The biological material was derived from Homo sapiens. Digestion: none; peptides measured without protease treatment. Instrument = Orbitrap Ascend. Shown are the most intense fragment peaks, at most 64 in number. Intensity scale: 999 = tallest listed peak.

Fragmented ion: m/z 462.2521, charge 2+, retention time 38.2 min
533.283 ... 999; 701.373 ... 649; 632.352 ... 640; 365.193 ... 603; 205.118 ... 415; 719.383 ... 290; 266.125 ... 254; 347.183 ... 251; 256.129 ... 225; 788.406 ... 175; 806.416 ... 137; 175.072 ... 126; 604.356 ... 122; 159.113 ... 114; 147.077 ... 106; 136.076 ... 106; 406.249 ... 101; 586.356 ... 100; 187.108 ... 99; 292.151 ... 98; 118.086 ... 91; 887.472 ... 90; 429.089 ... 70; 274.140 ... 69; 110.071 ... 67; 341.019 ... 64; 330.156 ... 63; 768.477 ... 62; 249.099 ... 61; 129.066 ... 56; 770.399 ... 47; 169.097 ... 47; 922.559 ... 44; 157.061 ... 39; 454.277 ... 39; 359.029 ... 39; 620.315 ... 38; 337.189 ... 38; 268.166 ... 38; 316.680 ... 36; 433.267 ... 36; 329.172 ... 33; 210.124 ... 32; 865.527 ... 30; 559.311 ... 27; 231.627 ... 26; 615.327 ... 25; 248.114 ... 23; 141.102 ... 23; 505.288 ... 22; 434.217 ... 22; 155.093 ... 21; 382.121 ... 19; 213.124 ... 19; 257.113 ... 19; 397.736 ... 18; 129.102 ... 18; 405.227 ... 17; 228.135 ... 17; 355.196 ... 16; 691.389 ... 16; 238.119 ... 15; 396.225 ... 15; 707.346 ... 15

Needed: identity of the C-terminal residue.
Valine [V].

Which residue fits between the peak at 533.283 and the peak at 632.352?
The gap comes to 99.069. The residue that fits is valine (V), residue mass 99.068.

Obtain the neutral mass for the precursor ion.
First m/z − 1.00728, then × 2: 922.490 Da.

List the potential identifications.
#1 HQVPAVSSV	confident

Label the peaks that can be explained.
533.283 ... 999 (b5); 701.373 ... 649 (b7-H2O); 632.352 ... 640 (b6); 365.193 ... 603 (b3); 205.118 ... 415 (y2); 719.383 ... 290 (b7); 266.125 ... 254 (b2); 347.183 ... 251 (b3-H2O); 256.129 ... 225 (?); 788.406 ... 175 (b8-H2O); 806.416 ... 137 (b8); 175.072 ... 126 (internal SS); 604.356 ... 122 (a6); 159.113 ... 114 (?); 147.077 ... 106 (internal SS-CO); 136.076 ... 106 (?); 406.249 ... 101 (?); 586.356 ... 100 (?); 187.108 ... 99 (y2-H2O); 292.151 ... 98 (y3); 118.086 ... 91 (y1); 887.472 ... 90 (?); 429.089 ... 70 (?); 274.140 ... 69 (y3-H2O); 110.071 ... 67 (immonium H); 341.019 ... 64 (?); 330.156 ... 63 (?); 768.477 ... 62 (?); 249.099 ... 61 (b2-NH3); 129.066 ... 56 (?); 770.399 ... 47 (?); 169.097 ... 47 (internal PA); 922.559 ... 44 (?); 157.061 ... 39 (internal SS-H2O); 454.277 ... 39 (?); 359.029 ... 39 (?); 620.315 ... 38 (?); 337.189 ... 38 (?); 268.166 ... 38 (internal VPA); 316.680 ... 36 (b6^2); 433.267 ... 36 (?); 329.172 ... 33 (?); 210.124 ... 32 (?); 865.527 ... 30 (?); 559.311 ... 27 (y6); 231.627 ... 26 (b4^2); 615.327 ... 25 (b6-NH3); 248.114 ... 23 (b2-H2O); 141.102 ... 23 (internal PA-CO); 505.288 ... 22 (a5); 434.217 ... 22 (?); 155.093 ... 21 (?); 382.121 ... 19 (?); 213.124 ... 19 (?); 257.113 ... 19 (?); 397.736 ... 18 (?); 129.102 ... 18 (?); 405.227 ... 17 (?); 228.135 ... 17 (internal QV); 355.196 ... 16 (internal PAVS); 691.389 ... 16 (a7); 238.119 ... 15 (?); 396.225 ... 15 (internal QVPA); 707.346 ... 15 (?)

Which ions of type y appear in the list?
y1, y2, y3 and y6.